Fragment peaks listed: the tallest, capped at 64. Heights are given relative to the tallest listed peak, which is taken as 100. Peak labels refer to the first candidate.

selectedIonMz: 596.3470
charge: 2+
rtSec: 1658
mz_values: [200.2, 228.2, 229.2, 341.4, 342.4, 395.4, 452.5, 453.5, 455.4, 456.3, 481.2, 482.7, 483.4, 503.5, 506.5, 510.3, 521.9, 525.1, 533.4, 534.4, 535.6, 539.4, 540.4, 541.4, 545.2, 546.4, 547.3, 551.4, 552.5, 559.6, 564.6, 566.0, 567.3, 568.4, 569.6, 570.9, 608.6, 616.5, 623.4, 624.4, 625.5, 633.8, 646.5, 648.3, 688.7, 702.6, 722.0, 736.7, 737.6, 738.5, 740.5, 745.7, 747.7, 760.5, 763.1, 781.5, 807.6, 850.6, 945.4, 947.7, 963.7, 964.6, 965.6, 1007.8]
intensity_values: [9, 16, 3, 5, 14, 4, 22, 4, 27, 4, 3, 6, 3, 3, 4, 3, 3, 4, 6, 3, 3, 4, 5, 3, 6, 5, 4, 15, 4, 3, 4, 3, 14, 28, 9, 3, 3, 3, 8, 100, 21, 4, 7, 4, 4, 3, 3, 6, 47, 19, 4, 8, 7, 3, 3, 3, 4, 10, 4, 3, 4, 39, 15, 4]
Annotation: 395.4 = y(3) | 452.5 = y(4) | 567.3 = y(5) | 624.4 = y(6) | 737.6 = y(7) | 850.6 = y(8) | 964.6 = y(9) | 228.2 = b(2) | 342.4 = b(3) | 455.4 = b(4) | 568.4 = b(5) | 625.5 = b(6) | 740.5 = b(7) | 1007.8 = b(10) | 947.7 = y(9)-NH3 | 551.4 = b(5)-NH3 | 200.2 = a(2) | 453.5 = y(4) iso1 | 456.3 = b(4) iso1 | 552.5 = b(5)-NH3 iso1 | 569.6 = b(5) iso1 | 738.5 = y(7) iso1 | 965.6 = y(9) iso1
Sequence: NINLLGDGPLR(+10.01) (0.99)
Calculated monoisotopic mass: 1190.6647 Da; Explained intensity: 72%; From protein: Proline-, glutamic acid- and leucine-rich protein 1 (Pelp1, Q9DBD5); Position in protein: 356-366; Observed mass: 1190.679 Da; Stretches of unproven order: N1-I2, P9-L10

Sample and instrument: The sample is from Mus musculus. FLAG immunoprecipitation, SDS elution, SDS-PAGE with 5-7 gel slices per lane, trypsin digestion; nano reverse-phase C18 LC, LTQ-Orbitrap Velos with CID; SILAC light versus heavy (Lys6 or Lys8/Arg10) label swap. Experimental condition: material: embryonic stem cells; silac mix: empty vector IP (light) vs Tet1 FLAG IP (heavy). Digestion enzyme: trypsin. Fragmentation by CID; spectra measured on LTQ Orbitrap Velos. Fragment tolerance: 0.5 m/z.